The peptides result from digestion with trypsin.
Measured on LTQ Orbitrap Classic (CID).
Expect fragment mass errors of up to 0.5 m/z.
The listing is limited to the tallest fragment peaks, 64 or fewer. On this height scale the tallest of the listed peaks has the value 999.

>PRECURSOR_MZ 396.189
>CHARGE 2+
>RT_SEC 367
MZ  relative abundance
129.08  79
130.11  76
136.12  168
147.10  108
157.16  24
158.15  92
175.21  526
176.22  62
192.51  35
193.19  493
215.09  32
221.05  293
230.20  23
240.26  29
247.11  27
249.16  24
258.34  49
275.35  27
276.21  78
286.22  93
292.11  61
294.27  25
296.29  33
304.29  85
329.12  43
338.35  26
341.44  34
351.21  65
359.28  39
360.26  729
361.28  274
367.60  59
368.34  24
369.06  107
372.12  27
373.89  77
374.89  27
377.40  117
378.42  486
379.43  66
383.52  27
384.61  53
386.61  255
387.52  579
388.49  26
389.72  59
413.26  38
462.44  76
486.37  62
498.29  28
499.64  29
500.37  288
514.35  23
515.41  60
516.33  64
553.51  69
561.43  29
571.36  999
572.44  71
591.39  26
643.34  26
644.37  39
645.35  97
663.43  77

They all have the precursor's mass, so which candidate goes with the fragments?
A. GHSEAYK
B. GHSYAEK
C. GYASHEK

Answer C: GYASHEK. Matched b and y fragment ions: 3 for A, 6 for B and 13 for C.

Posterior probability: 0.99
Fragment annotation: 136.12 is imm Y, 147.10 is y1, 193.19 is a2, 221.05 is b2, 276.21 is y2, 286.22 is y5^2+, 292.11 is b3, 387.52 is precursor-H2O^2+, 413.26 is y3, 498.29 is b5-H2O, 500.37 is y4, 516.33 is b5, 571.36 is y5, 572.44 is y5 isotope, 645.35 is b6